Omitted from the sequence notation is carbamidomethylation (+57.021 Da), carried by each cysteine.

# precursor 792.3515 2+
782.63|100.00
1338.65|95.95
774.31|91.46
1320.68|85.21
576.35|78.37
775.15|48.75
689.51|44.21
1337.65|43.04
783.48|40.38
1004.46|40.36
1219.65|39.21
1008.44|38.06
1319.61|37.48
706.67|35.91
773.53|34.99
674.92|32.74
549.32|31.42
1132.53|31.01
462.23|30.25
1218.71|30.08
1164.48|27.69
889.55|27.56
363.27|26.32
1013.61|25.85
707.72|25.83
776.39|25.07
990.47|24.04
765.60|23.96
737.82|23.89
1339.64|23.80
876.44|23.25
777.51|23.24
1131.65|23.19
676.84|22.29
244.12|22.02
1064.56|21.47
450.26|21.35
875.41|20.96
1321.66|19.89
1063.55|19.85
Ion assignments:
  576.35 y(4)
  689.51 y(5)
  1004.46 y(8)
  1008.44 b(9)
  462.23 y(3)
  1164.48 y(9)
  889.55 y(7)
  990.47 b(9)-H2O
Best candidate: GCTTCDSLLNTWR (prob. 0.99)
Formula: C64H102N20O23S2 | Monoisotopic mass: 1582.6868 Da | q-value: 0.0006 | Measured neutral mass: 1582.688 Da | Residues the ladder does not order: G1-T4, S7-L8, T11-R13

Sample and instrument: Organism of origin: Saccharomyces cerevisiae. The sample: material: daughter cells; treatment: alpha-factor synchronization; time: one cell cycle after G1 release; fraction: fraction 11. Proteins were digested with trypsin. Acquired on LTQ Orbitrap. Fragment tolerance: 0.5 m/z.